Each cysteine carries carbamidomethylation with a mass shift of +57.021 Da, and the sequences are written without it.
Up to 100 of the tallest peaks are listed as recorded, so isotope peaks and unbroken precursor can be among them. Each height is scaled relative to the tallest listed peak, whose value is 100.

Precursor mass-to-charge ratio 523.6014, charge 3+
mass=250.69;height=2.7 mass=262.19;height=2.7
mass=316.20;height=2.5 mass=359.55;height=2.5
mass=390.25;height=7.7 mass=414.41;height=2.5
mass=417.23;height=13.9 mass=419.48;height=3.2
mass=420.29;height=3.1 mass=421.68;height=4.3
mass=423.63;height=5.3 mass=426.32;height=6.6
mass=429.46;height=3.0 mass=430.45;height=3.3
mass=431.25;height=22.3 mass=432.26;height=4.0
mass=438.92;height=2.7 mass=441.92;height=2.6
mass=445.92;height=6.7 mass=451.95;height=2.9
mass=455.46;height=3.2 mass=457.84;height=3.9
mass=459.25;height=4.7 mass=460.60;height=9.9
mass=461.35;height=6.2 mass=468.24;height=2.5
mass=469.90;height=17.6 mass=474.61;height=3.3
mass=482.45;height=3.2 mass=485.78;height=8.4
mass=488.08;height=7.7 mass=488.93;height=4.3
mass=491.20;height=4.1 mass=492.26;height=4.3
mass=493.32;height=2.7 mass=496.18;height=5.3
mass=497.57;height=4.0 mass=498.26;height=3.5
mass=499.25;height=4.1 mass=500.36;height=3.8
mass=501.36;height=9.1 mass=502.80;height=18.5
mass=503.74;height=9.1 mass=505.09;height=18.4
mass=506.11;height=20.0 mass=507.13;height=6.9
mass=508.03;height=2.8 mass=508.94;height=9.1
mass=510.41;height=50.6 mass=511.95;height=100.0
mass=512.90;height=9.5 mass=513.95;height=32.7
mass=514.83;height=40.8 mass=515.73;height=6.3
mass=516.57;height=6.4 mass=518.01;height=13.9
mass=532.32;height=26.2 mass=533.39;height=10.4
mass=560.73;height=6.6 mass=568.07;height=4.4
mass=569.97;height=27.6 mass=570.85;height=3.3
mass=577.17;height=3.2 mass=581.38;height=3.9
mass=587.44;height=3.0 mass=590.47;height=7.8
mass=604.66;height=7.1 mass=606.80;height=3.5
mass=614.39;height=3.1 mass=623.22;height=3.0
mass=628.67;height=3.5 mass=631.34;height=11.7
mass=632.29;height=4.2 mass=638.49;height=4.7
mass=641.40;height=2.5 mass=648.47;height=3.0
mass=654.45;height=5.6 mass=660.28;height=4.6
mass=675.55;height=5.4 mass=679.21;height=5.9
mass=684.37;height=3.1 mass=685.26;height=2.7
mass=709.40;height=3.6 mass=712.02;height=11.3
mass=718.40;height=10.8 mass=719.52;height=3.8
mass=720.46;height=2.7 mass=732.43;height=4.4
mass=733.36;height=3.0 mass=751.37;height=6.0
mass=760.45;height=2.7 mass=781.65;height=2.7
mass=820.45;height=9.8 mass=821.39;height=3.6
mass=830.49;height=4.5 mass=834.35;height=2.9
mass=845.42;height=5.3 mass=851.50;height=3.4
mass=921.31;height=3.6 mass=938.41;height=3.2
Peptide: SNNTVYTASVTGQVK (prob. 0.99)
Molecular formula: C66H109N19O25 | Theoretical neutral mass: 1567.7842 Da | Mass error: -1.2 ppm | Bond coverage: 6 of 14 | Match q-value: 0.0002 | Observed mass: 1567.782 Da
Explained peaks: 417.23 (b4 or b8-H2O 2+) | 431.25 (y4) | 432.26 (y4 M+1) | 460.60 (b9-H2O 2+) | 469.90 (b9 2+) | 498.26 (b5-H2O) | 510.41 (b10-H2O 2+) | 532.32 (y5) | 533.39 (y5 M+1) | 569.97 (b11 2+) | 631.34 (y6) | 632.29 (y6 M+1) | 679.21 (b6) | 712.02 (b14 2+) | 718.40 (y7) | 719.52 (y7 M+1) | 938.41 (b9)

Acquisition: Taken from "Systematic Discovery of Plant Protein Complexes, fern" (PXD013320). The material is from Ceratopteris richardii. Sample details: run type: fraction series; material: frond extract; extract: native extract, size exclusion chromatography. Proteins were proteolysed with trypsin. The mass spectrometer was Orbitrap Fusion. Fragment tolerance: 0.5 m/z.